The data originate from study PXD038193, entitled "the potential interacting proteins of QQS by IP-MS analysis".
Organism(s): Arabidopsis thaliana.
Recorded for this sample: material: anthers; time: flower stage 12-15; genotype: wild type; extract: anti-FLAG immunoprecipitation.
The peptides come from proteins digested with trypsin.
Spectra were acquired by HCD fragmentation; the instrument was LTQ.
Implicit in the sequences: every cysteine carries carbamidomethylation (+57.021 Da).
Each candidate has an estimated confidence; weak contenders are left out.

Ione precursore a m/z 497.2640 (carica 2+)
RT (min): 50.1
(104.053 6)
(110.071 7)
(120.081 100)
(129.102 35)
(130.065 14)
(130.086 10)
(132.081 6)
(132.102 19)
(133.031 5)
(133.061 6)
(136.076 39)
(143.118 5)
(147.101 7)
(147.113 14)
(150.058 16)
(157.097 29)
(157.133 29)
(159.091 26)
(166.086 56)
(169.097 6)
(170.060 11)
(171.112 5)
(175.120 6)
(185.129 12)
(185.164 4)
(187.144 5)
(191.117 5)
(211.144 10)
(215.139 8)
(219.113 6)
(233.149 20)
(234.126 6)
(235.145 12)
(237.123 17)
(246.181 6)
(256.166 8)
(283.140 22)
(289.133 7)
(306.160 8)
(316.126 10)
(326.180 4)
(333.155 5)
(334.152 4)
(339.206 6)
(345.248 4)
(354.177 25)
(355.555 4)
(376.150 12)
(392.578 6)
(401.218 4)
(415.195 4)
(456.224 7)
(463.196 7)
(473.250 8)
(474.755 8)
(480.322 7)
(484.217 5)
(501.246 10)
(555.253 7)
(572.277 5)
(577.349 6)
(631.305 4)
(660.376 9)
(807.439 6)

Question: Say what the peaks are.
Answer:
  147.11 y1
  246.18 y2
  345.25 y3
  660.38 y5
  807.44 y6
  334.15 b2
  129.10 y1-H2O
  130.09 y1-NH3
  306.16 a2
  415.20 internal WEV
  463.20 internal FWE
  120.08 Imm-F
  159.09 Imm-W

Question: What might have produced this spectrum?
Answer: WFWEVVK
Reliability: near certain, 98%
Other candidates: none in contention